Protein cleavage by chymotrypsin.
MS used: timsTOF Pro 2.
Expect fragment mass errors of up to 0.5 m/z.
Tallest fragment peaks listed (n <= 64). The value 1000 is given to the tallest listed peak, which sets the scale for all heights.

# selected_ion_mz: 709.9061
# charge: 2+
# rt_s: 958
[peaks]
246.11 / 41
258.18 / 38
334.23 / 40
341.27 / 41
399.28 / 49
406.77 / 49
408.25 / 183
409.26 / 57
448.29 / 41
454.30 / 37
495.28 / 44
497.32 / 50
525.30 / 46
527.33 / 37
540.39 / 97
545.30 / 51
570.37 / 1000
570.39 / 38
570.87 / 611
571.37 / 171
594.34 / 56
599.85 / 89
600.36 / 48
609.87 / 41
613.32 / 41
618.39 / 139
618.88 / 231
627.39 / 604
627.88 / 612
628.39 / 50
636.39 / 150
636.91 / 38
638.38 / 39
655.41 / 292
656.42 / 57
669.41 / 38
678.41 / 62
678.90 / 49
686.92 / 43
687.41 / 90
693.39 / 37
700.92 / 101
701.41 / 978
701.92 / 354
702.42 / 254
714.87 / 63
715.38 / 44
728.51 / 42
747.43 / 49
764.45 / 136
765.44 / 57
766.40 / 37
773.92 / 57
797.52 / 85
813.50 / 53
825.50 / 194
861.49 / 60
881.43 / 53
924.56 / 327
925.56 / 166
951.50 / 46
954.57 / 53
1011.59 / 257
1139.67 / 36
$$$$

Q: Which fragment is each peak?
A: y3+ 408.25 | y4+ 495.28 | y5+ 594.34 | y7+ 764.45 | b3+ 341.27 | b5+ 540.39 | b6+ 655.41 | b8+ 825.50 | b9+ 924.56 | b10+ 1011.59 | b11+ 1139.67 | b11++ 570.37 | y7-NH3+ 747.43 | y8-H2O+ 861.49 | b6-NH3+ 638.38 | b12-H2O++ 618.39 | a8+ 797.52 | b12++ or a6+ 627.39 | p-H2O++ 700.92 | y3+ iso1 409.26 | b6+ iso1 656.42 | y7+ iso1 765.44 | b9+ iso1 925.56

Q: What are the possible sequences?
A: RLAKADGIVSKNF, 0.99

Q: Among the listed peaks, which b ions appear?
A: b3, b5, b6, b8, b9, b10 and b11.

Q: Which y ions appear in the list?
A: y3, y4, y5 and y7.

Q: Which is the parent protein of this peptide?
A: Small ribosomal subunit protein eS21 (RPS21, P63220), residues 71 to 83.

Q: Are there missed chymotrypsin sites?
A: 1 left uncut: after L2.